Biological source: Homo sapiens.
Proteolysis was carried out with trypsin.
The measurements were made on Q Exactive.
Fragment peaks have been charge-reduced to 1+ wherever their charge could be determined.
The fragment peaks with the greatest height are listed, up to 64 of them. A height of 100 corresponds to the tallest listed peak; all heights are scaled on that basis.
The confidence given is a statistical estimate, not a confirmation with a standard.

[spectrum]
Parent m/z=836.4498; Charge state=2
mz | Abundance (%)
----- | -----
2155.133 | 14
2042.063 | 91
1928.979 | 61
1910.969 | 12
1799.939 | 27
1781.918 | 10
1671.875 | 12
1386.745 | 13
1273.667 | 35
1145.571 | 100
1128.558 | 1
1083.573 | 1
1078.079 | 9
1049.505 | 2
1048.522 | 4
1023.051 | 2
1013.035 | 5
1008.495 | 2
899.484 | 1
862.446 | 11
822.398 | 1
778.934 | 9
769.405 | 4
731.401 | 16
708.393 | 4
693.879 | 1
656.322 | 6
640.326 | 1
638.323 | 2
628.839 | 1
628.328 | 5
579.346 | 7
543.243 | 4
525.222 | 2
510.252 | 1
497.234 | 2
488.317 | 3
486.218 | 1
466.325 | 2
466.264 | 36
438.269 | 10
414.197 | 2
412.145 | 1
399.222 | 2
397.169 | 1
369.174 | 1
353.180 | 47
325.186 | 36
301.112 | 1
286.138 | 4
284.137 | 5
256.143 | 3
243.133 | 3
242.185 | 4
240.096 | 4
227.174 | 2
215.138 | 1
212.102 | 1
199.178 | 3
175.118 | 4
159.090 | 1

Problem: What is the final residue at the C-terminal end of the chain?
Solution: Arginine, written R.

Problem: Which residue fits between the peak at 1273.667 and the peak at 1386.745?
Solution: A residue mass of 113.084, that of leucine or isoleucine (L/I), matches the observed gap of 113.078.

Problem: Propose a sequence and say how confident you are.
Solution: DGIIKPWMGGEISLR, 0.99

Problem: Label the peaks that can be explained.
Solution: 175.118 y1, 488.317 y4, 731.401 y7, 862.446 y8, 1048.522 y9, 1145.571 y10, 1273.667 y11, 1386.745 y12, 693.879 y12(2+), 778.934 y14(2+), 286.138 b3, 399.222 b4, 628.328 y11-H2O(2+), 640.326 b12-H2O(2+), 1671.875 parent, 159.090 immonium W

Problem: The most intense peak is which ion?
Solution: What appears at m/z 1145.571 is y10, namely the last 10 residues (PWMGGEISLR), charge 1+.

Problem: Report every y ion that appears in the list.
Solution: y1, y4, y7, y8, y9, y10, y11, y12 and y14.